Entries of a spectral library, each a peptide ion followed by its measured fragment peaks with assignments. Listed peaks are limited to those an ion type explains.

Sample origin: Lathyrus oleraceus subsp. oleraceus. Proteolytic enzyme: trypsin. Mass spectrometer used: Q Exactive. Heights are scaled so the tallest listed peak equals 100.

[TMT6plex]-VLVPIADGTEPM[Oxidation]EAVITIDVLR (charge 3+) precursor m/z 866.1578
175.119 14 y1
230.170 35 tag ion
245.095 17 internal-PM[Oxidation]
301.244 8 a1
329.238 25 b1
374.137 13 internal-EPM[Oxidation]
387.271 22 y3
442.323 66 b2
445.175 8 internal-PM[Oxidation]EA
513.397 9 a3
541.391 100 b3
638.443 12 b4
716.430 14 y6
751.527 17 b5
829.515 27 y7
928.583 16 y8
999.619 16 y9
1128.662 14 y10
1308.752 27 y12-64
Confidence: 0.99

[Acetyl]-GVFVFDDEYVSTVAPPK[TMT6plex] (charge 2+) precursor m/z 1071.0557
120.081 49 F immonium
169.097 4 internal-AP
199.107 15 b2
230.170 17 tag ion
245.077 5 internal-DE
318.181 16 a3
346.176 100 b3
376.275 71 y1
417.251 3 a4
445.244 49 b4
473.329 36 y2
477.200 5 internal-VFDD
507.172 6 internal-FDDE
552.371 4 y3-18
570.381 75 y3
592.313 5 b5
641.419 34 y4
Confidence: 0.99